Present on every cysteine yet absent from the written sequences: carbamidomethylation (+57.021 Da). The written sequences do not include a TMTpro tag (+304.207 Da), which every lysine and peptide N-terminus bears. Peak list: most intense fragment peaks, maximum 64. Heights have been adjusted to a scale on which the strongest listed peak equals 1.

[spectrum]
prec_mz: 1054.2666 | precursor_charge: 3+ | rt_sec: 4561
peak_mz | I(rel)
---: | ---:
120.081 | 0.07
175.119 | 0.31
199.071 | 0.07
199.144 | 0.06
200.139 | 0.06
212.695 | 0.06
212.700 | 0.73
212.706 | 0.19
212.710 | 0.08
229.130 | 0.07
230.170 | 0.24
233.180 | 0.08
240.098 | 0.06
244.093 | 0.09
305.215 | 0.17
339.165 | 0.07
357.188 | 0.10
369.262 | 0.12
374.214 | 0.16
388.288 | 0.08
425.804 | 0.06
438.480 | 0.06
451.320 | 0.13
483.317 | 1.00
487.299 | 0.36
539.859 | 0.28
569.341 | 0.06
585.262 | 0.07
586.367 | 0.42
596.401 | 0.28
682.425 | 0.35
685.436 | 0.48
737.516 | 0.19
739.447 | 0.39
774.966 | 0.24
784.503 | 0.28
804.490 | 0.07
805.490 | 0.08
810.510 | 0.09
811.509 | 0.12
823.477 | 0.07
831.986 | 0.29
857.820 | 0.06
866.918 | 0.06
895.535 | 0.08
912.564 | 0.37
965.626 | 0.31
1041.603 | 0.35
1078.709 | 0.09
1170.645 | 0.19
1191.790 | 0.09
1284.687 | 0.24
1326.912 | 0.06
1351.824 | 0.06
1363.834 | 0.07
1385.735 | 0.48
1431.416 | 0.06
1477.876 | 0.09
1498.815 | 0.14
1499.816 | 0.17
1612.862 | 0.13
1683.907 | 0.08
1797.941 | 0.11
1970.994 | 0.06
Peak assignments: 175.119 -> y(1) +R, 374.214 -> y(3) +QA, 487.299 -> y(4) +I, 586.367 -> y(5) +V, 685.436 -> y(6) +V, 784.503 -> y(7) +V, 912.564 -> y(8) +Q, 1041.603 -> y(9) +E, 1170.645 -> y(10) +E, 1284.687 -> y(11) +N, 1385.735 -> y(12) +T, 1498.815 -> y(13) +L, 1612.862 -> y(14) +N, 1683.907 -> y(15) +A, 1797.941 -> y(16) +N, 737.516 -> b(1) +K, 369.262 -> b(1)++, 425.804 -> b(2)++ +L, 965.626 -> b(3) +D, 483.317 -> b(3)++, 1078.709 -> b(4) +I, 539.859 -> b(4)++, 1191.790 -> b(5) +L, 596.401 -> b(5)++, 1363.834 -> b(7) +GD, 682.425 -> b(7)++, 1477.876 -> b(8) +N, 739.447 -> b(8)++, 774.966 -> b(9)++ +A, 831.986 -> b(10)++ +N, 229.130 -> y(2)-NH3, 357.188 -> y(3)-NH3, 569.341 -> y(5)-NH3, 895.535 -> y(8)-NH3, 823.477 -> b(10)-NH3++, 199.144 -> internal-VV, 244.093 -> internal-NE, 305.215 -> cleaved tag, 1499.816 -> y(13) M+1
Shortlist:
1) KLDILGDNANLTNEEQVVVIQAR | high, 99%
Elemental formula: C125[13C]14H236N34[15N]4O44; Monoisotopic mass: 3159.7749 Da; Matched intensity: 76%; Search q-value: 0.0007; Source protein: Janus kinase and microtubule interacting protein 3 (Jakmip3, A0A0G2K400); Location: 649-671; Protein's organism: Rattus norvegicus; Residues whose order the peaks leave open: G6-D7, Q21-A22

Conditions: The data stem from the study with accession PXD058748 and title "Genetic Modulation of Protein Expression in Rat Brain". organism=Rattus norvegicus. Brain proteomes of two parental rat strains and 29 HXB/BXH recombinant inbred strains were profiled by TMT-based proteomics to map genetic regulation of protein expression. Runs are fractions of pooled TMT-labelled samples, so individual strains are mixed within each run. Experimental condition: material: whole brain. Cleaved with trypsin. Spectra were recorded on Orbitrap Fusion using HCD fragmentation.